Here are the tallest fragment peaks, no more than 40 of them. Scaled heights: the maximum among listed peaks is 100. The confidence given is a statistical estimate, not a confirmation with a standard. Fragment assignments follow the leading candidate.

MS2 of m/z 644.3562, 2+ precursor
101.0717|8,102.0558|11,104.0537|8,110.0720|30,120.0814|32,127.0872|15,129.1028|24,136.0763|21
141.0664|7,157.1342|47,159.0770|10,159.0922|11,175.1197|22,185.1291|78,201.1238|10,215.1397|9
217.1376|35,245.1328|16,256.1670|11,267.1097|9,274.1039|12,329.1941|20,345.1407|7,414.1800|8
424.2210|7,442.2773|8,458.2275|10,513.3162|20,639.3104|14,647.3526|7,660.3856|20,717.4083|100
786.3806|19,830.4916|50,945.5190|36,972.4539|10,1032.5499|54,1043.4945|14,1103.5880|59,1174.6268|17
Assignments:
175.1197,y1 +R
329.1941,y3 +GP
442.2773,y4 +L
513.3162,y5 +A
660.3856,y6 +F
717.4083,y7 +G
830.4916,y8 +L
945.5190,y9 +D
1032.5499,y10 +S
1103.5880,y11 +A
1174.6268,y12 +A
185.1291,b2 +LA
256.1670,b3 +A
458.2275,b5 +SD
157.1342,a2
141.0664,internal-AS-H2O
159.0770,internal-AS
274.1039,internal-ASD
345.1407,internal-AASD
120.0814,immonium F
Likeliest peptide: LAASDLGFALGPR, probability 50% / LAASDLGFAIGPR, probability 50%

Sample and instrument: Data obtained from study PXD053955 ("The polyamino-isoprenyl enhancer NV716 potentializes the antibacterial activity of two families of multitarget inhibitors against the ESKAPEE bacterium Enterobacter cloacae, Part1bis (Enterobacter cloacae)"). This sample is of Enterobacter cloacae origin. Experimental condition: strain: ATCC 23355; material: cell lysate; extract: streptavidin enrichment of click-labelled proteins. Proteins were cut into peptides with trypsin. Spectra were acquired on Q Exactive Plus. Charge deconvolution was applied to those fragments whose charge was readable.